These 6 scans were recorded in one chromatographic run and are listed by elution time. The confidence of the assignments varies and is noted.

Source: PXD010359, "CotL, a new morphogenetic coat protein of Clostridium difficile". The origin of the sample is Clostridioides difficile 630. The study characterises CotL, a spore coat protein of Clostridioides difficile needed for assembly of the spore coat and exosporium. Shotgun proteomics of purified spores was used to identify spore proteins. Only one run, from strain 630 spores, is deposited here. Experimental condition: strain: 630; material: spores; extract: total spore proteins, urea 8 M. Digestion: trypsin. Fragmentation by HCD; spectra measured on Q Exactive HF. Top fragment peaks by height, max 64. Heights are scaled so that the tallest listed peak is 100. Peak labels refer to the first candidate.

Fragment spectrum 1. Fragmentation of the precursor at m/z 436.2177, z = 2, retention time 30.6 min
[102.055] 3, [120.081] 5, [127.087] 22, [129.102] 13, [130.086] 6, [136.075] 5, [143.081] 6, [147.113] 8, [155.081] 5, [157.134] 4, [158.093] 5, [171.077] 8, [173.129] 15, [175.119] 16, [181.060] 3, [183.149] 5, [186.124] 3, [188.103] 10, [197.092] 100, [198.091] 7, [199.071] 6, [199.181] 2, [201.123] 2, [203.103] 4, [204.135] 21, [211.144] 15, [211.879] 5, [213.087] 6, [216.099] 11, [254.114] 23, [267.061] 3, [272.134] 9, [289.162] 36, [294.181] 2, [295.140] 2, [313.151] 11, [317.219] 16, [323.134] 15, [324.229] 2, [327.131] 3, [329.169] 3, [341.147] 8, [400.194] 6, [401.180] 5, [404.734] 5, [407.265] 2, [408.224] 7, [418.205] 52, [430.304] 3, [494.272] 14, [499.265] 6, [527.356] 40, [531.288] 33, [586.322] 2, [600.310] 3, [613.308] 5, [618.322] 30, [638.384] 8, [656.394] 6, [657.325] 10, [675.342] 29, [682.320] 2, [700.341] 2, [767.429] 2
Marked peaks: y1+ at 175.12, y2+ at 289.16, y3+ at 418.21, y4+ at 531.29, y5+ at 618.32, y6+ at 675.34, b2+ at 197.09, b3+ at 254.11, b4+ at 341.15, y1-NH3+ at 158.09, y2-NH3+ at 272.13, y3-H2O+ at 400.19, y3-NH3+ at 401.18, y5-H2O+ at 600.31, y6-H2O++ at 329.17, b4-H2O+ at 323.13, a4+ at 313.15, int(SL-CO) at 173.13, int(SL) at 201.12, immonium E at 102.06
Peptide call: VN[-17.0265]GSLENR
ID confidence: moderate

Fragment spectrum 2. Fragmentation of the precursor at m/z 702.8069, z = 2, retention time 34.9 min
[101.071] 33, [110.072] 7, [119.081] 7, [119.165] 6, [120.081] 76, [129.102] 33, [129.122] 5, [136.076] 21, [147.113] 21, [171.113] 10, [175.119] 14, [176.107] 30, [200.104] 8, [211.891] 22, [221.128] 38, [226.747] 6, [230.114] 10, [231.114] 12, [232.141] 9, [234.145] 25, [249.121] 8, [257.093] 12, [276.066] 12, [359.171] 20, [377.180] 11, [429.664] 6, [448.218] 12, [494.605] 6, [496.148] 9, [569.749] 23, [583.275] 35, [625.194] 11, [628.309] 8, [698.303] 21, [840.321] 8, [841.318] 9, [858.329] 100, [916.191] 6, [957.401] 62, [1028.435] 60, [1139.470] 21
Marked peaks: y1+ at 147.11, y2+ at 234.15, y4+ at 583.28, y5+ at 698.30, y6+ at 858.33, y6++ at 429.66, y7+ at 957.40, y8+ at 1028.44, b2+ at 249.12, b3+ at 377.18, b4+ at 448.22, y1-H2O+ at 129.10, y6-H2O+ at 840.32, y6-NH3+ at 841.32, y9-NH3+ at 1139.47, y9-H2O++ at 569.75, b2-H2O+ at 231.11, b3-H2O+ at 359.17, a2+ at 221.13, int(AV) at 171.11, int(QA) at 200.10, int(TQ) at 230.11, int(C[+57.0215]D) at 276.07, int(C[+57.0215]DYE[+57.0215]) at 625.19, immonium Q at 101.07, immonium F at 120.08, immonium Y at 136.08
Peptide call: FTQAVC[+57.0215]DYE[+57.0215]SK
ID confidence: moderate

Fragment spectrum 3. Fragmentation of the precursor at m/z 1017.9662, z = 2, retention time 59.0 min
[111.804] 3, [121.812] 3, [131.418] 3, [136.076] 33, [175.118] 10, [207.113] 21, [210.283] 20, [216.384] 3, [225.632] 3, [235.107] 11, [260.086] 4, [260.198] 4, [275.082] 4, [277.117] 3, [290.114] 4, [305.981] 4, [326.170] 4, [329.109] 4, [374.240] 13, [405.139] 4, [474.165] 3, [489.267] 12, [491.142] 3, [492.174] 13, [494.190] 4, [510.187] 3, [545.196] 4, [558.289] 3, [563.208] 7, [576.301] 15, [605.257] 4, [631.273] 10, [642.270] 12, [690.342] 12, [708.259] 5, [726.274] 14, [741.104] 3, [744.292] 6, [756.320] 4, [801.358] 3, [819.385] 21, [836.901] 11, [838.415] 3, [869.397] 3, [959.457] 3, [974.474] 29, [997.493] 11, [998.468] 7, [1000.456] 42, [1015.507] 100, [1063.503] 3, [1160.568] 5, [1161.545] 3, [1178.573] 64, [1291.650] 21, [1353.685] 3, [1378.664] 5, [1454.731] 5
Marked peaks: y2+ at 260.20, y3+ at 374.24, y4+ at 489.27, y5+ at 576.30, y6+ at 690.34, y7+ at 819.39, y9+ at 1015.51, y10+ at 1178.57, y11+ at 1291.65, y12+ at 1454.73, b2+ at 235.11, b5+ at 494.19, b7+ at 744.29, y5-H2O+ at 558.29, y9-H2O+ at 997.49, y9-NH3+ at 998.47, y10-H2O+ at 1160.57, y10-NH3+ at 1161.55, b6-H2O+ at 563.21, b7-H2O+ at 726.27, a2+ at 207.11, int(SDG) at 260.09, int(PVE) at 326.17, int(PVENSN[+0.9840]) at 642.27, immonium Y at 136.08
Peptide call: AYSDGSYIYPVENSN[+0.9840]NIK
ID confidence: high
Chemical formula: C90H131N21O33; Error: -1.9 ppm; Matched intensity: 65%

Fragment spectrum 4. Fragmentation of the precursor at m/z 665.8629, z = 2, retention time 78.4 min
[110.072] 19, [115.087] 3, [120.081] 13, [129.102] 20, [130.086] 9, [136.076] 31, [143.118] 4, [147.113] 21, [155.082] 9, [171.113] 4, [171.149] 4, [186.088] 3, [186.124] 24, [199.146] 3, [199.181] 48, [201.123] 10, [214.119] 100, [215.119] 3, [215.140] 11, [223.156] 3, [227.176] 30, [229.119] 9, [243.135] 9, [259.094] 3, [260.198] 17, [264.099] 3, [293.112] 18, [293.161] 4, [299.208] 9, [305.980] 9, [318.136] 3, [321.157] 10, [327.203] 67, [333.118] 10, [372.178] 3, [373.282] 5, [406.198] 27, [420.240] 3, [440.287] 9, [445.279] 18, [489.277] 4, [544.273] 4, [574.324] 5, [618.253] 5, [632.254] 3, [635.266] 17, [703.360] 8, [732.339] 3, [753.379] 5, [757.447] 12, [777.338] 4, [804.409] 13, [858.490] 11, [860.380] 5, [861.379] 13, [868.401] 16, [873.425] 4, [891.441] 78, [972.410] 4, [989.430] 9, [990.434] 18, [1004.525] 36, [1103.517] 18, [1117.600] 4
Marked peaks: y1+ at 147.11, y2+ at 260.20, y4+ at 445.28, y5+ at 574.32, y6+ at 703.36, y7+ at 804.41, y8+ at 891.44, y9+ at 1004.53, y10+ at 1117.60, b2+ at 214.12, b3+ at 327.20, b4+ at 440.29, y1-H2O+ at 129.10, y1-NH3+ at 130.09, y8-H2O+ at 873.43, a2+ at 186.12, a3+ at 299.21, int(GQ) at 186.09, int(IL-CO) at 199.18, int(IS) at 201.12, int(IL) at 227.18, int(EE) at 259.09
Peptide call: [+43.0058]-GILISTEEGQLK
ID confidence: high
Chemical formula: C57H99N15O21; Error: -2.1 ppm; Matched intensity: 59%

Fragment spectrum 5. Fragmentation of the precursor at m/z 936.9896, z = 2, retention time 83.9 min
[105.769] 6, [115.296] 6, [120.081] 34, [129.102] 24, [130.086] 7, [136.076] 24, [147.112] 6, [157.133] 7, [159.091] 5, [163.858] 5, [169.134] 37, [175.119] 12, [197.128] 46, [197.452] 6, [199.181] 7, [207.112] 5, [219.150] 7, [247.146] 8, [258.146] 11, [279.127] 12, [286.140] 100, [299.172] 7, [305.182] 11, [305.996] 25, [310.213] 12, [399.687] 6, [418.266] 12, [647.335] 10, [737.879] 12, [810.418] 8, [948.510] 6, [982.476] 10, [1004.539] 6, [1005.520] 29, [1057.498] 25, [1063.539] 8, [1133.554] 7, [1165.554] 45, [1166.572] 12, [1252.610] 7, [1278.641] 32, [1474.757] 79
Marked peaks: y1+ at 147.11, y3+ at 305.18, y4+ at 418.27, y6+ at 647.34, y9+ at 948.51, y10+ at 1005.52, y11+ at 1165.55, y12+ at 1278.64, y14+ at 1474.76, y14++ at 737.88, b3+ at 286.14, y1-H2O+ at 129.10, y1-NH3+ at 130.09, a3+ at 258.15, int(PV-CO) at 169.13, int(PV) at 197.13, int(IPV) at 310.21
Peptide call: GDIIPVIC[+57.0215]GSTINN[+0.9840]IGTK
ID confidence: moderate
Also possible: GDIIPVIC[+57.0215]GSTIN[+0.9840]NIGTK - very low
These differ only in where the modification sits.

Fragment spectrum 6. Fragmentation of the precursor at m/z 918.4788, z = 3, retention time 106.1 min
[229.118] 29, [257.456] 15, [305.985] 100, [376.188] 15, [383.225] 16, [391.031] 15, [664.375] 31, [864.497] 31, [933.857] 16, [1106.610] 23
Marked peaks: y6+ at 664.38, y8+ at 864.50, y10+ at 1106.61, b2+ at 229.12, b3+ at 376.19
Peptide call: VEFIAPVEIM[+15.9949]AGENELESLAFGTLR isolated at M+2
ID confidence: low